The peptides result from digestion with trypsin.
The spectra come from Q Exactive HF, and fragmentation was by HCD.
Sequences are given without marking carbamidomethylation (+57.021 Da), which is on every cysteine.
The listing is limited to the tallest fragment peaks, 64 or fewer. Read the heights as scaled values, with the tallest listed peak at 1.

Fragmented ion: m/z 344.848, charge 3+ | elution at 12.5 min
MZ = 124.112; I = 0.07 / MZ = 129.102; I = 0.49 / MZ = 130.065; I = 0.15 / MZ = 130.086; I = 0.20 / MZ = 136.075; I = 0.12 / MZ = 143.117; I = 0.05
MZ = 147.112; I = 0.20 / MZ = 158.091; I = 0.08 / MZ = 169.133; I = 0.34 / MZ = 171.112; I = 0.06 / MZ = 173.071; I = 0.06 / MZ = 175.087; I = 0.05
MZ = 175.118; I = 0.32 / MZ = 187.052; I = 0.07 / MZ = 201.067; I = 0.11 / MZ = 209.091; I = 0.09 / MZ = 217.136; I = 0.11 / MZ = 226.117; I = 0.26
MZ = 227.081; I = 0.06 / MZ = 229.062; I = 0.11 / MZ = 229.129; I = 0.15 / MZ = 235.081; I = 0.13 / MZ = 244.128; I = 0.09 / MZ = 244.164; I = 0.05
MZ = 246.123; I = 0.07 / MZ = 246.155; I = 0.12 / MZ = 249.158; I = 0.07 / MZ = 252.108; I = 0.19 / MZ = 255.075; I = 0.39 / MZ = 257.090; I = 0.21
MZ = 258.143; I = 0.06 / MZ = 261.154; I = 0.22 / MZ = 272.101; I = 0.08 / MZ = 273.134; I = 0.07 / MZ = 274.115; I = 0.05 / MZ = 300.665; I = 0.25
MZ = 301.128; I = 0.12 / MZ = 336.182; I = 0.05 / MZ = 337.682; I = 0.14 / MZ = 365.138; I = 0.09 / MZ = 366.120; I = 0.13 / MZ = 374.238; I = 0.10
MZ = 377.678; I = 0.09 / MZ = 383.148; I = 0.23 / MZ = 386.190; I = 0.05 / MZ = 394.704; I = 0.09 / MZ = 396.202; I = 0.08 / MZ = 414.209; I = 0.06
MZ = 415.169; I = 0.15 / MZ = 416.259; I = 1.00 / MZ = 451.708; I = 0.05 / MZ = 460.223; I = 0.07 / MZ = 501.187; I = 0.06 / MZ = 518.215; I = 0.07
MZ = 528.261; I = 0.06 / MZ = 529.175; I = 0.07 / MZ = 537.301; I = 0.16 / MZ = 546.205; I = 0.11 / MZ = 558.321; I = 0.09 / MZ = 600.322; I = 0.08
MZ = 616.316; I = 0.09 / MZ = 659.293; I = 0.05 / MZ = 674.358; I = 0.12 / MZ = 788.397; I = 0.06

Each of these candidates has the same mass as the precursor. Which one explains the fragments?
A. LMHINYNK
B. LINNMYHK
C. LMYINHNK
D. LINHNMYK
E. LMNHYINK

LMNHYINK, listed as E. Looking at matched b and y ions, we get 5 for A, 2 for B, 5 for C, 2 for D and 10 for E.

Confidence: 99%
Marked peaks:
129.102 y1-H2O+
383.148 internal-MNH
261.154 y2+
130.086 y1-NH3+
147.112 y1+
537.301 y4+
415.169 internal-NHY
337.682 y5++
136.075 imm. Y
674.358 y5+
217.136 a2+
374.238 y3+
394.704 y6++
244.128 y2-NH3+
460.223 y7++
788.397 y6+
414.209 internal-HYI
451.708 y7-NH3++
386.190 y6-NH3++
659.293 b5+